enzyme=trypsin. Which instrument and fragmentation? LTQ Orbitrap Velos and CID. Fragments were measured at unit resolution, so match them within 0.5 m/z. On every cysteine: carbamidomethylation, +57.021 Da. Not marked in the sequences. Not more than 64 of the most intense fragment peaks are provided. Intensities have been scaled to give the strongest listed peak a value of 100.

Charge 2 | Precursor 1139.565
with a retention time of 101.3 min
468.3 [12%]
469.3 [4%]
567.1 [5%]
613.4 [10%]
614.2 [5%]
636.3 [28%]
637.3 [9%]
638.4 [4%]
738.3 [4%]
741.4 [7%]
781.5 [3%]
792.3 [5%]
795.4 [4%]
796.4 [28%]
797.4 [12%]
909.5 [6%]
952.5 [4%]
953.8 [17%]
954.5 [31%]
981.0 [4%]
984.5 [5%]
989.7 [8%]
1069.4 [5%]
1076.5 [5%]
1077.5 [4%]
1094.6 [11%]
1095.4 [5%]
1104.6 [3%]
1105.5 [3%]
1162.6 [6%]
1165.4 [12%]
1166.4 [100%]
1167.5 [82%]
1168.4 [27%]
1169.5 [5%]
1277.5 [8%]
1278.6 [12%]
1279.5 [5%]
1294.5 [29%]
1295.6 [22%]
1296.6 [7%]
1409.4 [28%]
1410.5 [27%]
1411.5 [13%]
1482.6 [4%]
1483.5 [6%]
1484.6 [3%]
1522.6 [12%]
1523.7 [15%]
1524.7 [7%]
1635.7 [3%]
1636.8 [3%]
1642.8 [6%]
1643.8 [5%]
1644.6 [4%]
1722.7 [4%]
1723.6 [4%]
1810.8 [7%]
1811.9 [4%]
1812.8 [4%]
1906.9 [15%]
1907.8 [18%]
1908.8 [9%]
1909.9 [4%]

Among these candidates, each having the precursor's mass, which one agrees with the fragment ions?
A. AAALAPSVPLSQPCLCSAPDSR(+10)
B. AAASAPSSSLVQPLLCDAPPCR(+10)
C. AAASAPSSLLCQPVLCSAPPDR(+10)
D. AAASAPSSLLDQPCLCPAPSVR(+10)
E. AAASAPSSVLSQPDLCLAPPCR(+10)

Final answer: D, AAASAPSSLLDQPCLCPAPSVR(+10).

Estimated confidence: 99%
Peak assignments:
* 468.3 = y(4)
* 469.3 = y(4) isotope
* 636.3 = y(6)
* 637.3 = y(6) isotope
* 738.3 = b(9)-H2O
* 796.4 = y(7)
* 797.4 = y(7) isotope
* 909.5 = y(8)
* 953.8 = y(17)++
* 984.5 = b(11)
* 989.7 = y(18)++
* 1069.4 = y(9)
* 1094.6 = b(12)-H2O
* 1166.4 = y(10)
* 1167.5 = y(10) isotope
* 1277.5 = y(11)-NH3
* 1294.5 = y(11)
* 1295.6 = y(11) isotope
* 1409.4 = y(12)
* 1410.5 = y(12) isotope
* 1482.6 = b(15)
* 1522.6 = y(13)
* 1635.7 = y(14)
* 1636.8 = y(14) isotope
* 1642.8 = b(16)
* 1643.8 = b(16) isotope
* 1810.8 = b(18)
* 1811.9 = b(18) isotope
* 1906.9 = y(17)
* 1907.8 = b(19)
* 1908.8 = b(19) isotope